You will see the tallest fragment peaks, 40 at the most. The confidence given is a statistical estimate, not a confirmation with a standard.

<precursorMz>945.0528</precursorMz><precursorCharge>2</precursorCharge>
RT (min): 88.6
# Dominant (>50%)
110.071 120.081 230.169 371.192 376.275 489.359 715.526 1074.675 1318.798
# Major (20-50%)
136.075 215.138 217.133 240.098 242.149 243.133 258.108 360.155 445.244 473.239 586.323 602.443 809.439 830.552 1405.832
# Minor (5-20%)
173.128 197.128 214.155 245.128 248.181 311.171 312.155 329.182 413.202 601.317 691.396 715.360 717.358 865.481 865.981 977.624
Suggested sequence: IEQLSPFPFDLLLK[+229.1629] 99%
Modifications: a TMT 6/10/11-plex tag on K14
Formula: C89[13C]4H146N17[15N]O23
Matched intensity: 81%
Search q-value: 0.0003
Protein: 2-oxoglutarate dehydrogenase complex component E1 (Ogdh, Q60597)
Residues: 930-943
Species: Mus musculus
Precursor neutral mass: 1888.091 Da
Marked peaks:
- y7, 1074.675
- y1, 376.275
- y2, 489.359
- whole tag, 230.169
- y9, 1318.798
- immonium F, 120.081
- b3, 371.192
- y4, 715.526
- PFD internal, 360.155
- y3, 602.443
- b2, 243.133
- PF-28 internal, 217.133
- y5, 830.552
- PFDL internal, 473.239
- EQ internal, 258.108
- EQ-18 internal, 240.098
- a2, 215.138
- y10, 1405.832
- PFDLL internal, 586.323
- LSPF internal, 445.244
- QL internal, 242.149
- QLS-18 internal, 311.171
- PF internal, 245.128
- y6, 977.624
- QL-28 internal, 214.155
- PFPFDL internal, 717.358
- QLS internal, 329.182

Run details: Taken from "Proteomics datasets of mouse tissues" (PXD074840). The sample material stems from Mus musculus. The sample: strain: C57BL/6N; sex: male and female mixed in TMT set. Proteins were proteolysed with trypsin. Instrument and fragmentation method: Orbitrap Exploris 240, HCD.